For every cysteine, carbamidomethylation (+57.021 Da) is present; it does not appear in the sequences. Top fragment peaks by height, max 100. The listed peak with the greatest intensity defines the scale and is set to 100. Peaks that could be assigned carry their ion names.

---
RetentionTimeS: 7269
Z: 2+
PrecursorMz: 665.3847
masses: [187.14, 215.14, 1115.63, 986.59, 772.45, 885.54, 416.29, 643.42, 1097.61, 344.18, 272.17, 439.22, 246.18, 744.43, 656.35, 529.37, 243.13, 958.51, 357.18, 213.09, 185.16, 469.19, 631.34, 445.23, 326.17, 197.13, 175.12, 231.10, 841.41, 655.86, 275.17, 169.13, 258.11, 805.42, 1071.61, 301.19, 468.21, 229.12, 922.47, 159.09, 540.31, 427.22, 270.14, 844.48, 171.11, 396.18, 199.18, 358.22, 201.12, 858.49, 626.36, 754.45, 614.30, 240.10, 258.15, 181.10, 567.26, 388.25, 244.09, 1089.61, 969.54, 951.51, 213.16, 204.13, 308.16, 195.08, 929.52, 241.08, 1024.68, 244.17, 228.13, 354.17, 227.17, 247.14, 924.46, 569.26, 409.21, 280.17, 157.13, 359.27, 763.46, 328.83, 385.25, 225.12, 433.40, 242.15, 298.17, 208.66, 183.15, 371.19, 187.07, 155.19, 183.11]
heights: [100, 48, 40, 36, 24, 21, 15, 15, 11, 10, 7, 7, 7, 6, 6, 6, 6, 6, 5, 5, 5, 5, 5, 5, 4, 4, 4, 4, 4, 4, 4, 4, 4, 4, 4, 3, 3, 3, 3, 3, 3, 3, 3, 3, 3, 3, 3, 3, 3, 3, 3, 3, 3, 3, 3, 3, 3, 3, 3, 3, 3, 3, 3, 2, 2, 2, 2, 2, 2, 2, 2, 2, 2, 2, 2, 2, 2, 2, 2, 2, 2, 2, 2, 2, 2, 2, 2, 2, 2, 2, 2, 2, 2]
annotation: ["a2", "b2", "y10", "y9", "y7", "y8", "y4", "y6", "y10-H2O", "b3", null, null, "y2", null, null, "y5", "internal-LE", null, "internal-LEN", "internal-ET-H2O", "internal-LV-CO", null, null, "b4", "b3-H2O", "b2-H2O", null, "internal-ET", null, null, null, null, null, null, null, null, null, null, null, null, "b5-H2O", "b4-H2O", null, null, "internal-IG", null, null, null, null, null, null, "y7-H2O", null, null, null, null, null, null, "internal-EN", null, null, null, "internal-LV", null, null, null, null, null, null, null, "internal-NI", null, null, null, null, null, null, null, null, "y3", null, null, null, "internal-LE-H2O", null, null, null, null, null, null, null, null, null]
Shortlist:
- TLETLENIGLVK (0.99)
Formula: C59H104N14O20
Calculated monoisotopic mass: 1328.7551 Da
Explained intensity: 67%
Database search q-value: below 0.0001
Protein's organism: Aquifex aeolicus
Observed mass: 1328.755 Da
Order not shown by the fragments: T1-L2, V11-K12

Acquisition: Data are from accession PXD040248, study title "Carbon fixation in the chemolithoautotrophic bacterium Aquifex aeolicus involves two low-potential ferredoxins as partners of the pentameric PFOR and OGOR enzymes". Origin (species): Aquifex aeolicus. The proteins underwent trypsin digestion. Instrument = Q Exactive; fragmentation = HCD.